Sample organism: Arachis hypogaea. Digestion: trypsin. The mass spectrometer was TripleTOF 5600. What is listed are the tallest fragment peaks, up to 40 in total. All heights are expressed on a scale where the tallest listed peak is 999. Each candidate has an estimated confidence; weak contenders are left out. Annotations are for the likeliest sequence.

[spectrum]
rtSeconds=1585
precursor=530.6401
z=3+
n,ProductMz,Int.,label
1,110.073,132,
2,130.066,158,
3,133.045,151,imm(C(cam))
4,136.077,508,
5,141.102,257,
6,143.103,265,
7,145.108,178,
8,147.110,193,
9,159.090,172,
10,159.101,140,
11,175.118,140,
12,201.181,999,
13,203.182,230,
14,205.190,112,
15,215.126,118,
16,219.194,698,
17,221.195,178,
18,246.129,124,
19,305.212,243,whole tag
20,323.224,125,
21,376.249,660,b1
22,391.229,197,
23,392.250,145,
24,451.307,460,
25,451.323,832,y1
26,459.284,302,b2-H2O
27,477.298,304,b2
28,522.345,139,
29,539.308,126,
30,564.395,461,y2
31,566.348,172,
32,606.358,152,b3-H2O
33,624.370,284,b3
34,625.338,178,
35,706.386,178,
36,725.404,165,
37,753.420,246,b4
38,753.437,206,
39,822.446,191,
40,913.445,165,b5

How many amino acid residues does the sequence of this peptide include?
Number of residues: 8.

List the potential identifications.
(+304.21)-ATFEC(+57.02)LLK(+304.21)
Certainty: 0.99
Other candidates: none found

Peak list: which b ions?
b1, b2, b3, b4 and b5.

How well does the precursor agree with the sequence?
The calculated m/z is 530.6442, so the error is -7.8 ppm.

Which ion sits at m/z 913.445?
The ion b5 accounts for m/z 913.445: the first 5 residues (ATFEC), charge 1+.